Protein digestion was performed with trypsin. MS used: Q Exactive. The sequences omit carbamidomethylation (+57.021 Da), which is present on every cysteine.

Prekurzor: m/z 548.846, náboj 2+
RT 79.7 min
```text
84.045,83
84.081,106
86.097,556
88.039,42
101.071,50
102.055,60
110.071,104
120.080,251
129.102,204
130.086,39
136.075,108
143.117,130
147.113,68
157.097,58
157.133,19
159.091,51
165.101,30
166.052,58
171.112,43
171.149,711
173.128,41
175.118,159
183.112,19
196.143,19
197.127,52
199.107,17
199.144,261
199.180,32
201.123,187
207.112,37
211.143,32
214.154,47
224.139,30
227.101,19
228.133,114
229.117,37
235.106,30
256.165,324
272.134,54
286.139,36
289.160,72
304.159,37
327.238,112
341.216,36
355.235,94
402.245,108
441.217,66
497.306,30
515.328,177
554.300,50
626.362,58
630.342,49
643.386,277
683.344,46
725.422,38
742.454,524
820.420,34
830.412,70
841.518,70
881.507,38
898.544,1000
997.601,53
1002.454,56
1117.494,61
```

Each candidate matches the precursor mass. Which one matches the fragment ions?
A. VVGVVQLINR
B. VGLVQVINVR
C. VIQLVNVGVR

A

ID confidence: high, 99%
Annotation:
84.045 → immonium Q-NH3
86.097 → immonium L/I
101.071 → immonium Q
129.102 → internal-VG-CO
157.097 → internal-VG
171.149 → a2
175.118 → y1
199.144 → b2
228.133 → internal-VQ
256.165 → b3
272.134 → y2-NH3
289.160 → y2
327.238 → a4
341.216 → internal-VQL
355.235 → b4
402.245 → y3
515.328 → y4
626.362 → y5-NH3
643.386 → y5
725.422 → y6-NH3
742.454 → y6
841.518 → y7
898.544 → y8